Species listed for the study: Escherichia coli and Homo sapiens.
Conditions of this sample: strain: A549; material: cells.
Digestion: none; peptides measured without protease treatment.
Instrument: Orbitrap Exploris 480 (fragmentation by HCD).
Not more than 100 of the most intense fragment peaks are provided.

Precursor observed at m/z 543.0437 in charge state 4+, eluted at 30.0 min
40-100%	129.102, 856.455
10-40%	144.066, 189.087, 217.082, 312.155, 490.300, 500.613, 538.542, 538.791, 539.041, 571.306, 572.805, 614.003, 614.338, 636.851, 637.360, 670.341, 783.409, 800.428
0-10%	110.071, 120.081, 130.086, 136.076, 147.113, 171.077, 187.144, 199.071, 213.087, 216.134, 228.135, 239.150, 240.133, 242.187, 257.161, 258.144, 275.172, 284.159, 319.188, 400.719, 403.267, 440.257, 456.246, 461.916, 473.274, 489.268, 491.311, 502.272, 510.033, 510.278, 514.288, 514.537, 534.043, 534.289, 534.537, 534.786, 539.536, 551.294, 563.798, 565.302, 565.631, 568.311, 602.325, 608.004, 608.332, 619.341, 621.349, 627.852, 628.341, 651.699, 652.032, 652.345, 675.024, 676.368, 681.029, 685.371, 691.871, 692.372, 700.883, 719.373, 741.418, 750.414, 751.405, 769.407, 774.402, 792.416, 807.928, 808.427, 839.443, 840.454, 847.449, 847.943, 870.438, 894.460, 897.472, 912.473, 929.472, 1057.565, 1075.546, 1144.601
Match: DTIKPDVQKSKEYFSKQK
Match confidence: 99%
Chemical formula: C97H157N25O31; Calculated monoisotopic mass: 2168.1477 Da; Precursor error: -0.9 ppm; Protein: Peroxiredoxin-1 (PRDX1, Q06830); Protein positions: 182-199; Organism: Homo sapiens; Order not fixed by the main ion series: none
Assigned peaks:
y1	147.113
y2	275.172
y3	403.267
y4	490.300
y5^2+	319.188
y6	800.428
y6^2+	400.719
y7	929.472
y8	1057.565
y9	1144.601
y9^2+	572.805
y10^2+	636.851
y11^2+	700.883
y12^2+	750.414
y12^3+	500.613
y13^2+	807.928
y14^2+	856.455
y14^3+	571.306
y15^3+	614.003
y16^3+	651.699
y17^4+	514.288
b2	217.082
b6	670.341
b7	769.407
b8	897.472
b12^2+	685.371
b17^3+	675.024
y1-H2O	129.102
y1-NH3	130.086
y2-H2O	257.161
y2-NH3	258.144
y4-NH3	473.274
y6-NH3	783.409
y9-H2O^2+	563.798
y10-H2O^2+	627.852
y10-NH3^2+	628.341
y11-H2O^2+	691.871
y11-NH3^2+	692.372
y14-H2O^2+	847.449
y14-NH3^2+	847.943
b2-H2O	199.071
b3-H2O	312.155
b7-H2O	751.405
b12-H2O^2+	676.368
a2	189.087
a7	741.418
precursor-H2O^4+	538.542
precursor-NH3^4+	538.791
int PD	213.087
int KS	216.134
int VQ	228.135
int IK	242.187
int PDVQK	568.311
Imm-F	120.081
Imm-Y	136.076
y17^4+ isotope	514.537
precursor-NH3^4+ isotope	539.041
y15^3+ isotope	614.338
y16^3+ isotope	652.032
y13^2+ isotope	808.427